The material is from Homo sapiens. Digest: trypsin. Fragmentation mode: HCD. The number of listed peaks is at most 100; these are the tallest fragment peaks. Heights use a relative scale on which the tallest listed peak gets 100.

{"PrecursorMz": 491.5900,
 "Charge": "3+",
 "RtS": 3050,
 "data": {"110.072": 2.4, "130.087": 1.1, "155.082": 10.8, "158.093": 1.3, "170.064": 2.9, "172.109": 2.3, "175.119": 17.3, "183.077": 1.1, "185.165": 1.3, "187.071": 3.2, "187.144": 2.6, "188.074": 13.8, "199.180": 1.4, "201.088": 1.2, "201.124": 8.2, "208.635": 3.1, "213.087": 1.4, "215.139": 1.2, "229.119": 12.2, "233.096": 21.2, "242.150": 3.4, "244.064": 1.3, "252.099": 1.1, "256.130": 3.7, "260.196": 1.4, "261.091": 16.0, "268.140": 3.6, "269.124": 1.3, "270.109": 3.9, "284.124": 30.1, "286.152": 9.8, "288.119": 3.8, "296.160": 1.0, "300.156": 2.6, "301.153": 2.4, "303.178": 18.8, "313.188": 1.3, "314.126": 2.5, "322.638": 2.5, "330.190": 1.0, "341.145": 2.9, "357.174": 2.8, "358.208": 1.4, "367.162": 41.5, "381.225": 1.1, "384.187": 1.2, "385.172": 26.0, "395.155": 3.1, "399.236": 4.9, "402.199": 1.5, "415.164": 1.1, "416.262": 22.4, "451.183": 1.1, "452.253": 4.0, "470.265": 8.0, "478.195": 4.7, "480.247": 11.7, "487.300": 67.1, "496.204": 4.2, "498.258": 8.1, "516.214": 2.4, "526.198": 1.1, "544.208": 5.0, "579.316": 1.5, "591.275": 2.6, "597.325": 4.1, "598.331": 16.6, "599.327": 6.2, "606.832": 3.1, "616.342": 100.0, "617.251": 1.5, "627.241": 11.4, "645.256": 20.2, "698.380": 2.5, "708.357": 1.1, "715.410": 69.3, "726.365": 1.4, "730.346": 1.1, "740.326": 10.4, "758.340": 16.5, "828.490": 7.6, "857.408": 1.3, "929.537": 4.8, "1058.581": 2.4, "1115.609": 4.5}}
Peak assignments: 175.119 [y1], 303.178 [y2], 416.262 [y3], 208.635 [y3++], 487.300 [y4], 616.342 [y5], 715.410 [y6], 358.208 [y6++], 828.490 [y7], 929.537 [y8], 1058.581 [y9], 1115.609 [y10], 606.832 [y11++], 261.091 [b2], 415.164 [b4], 544.208 [b5], 645.256 [b6], 758.340 [b7], 857.408 [b8], 158.093 [y1-NH3], 286.152 [y2-NH3], 399.236 [y3-NH3], 598.331 [y5-H2O], 698.380 [y6-NH3], 526.198 [b5-H2O], 627.241 [b6-H2O], 740.326 [b7-H2O], 233.096 [a2], 516.214 [a5], 730.346 [a7], 155.082 [int(PG)], 183.077 [int(EA-H2O)], 187.071 [int(GE)], 187.144 [int(TI-CO)], 201.088 [int(EA)], 201.124 [int(VE-CO)], 215.139 [int(TI)], 229.119 [int(VE)], 242.150 [int(LQ)], 270.109 [int(GET-H2O)], 284.124 [int(EPG)], 288.119 [int(GET)], 300.156 [int(VEA)], 313.188 [int(ALQ)], 385.172 [int(PGET)], 498.258 [int(PGETI)], 597.325 [int(PGETIV)]
Best match: MEPGETIVEALQR [fairly confident, 90%]
PTMs: none | Chemical formula: C62H105N17O22S | Theoretical neutral mass: 1471.7341 Da | Share of listed intensity explained: 80% | Bonds covered: 11 of 12 | From protein: 8-oxo-dGDP phosphatase NUDT18 (NUDT18, Q6ZVK8) | Residues: 78-90 | Neutral mass: 1471.748 Da | Order not shown by the fragments: M1-E2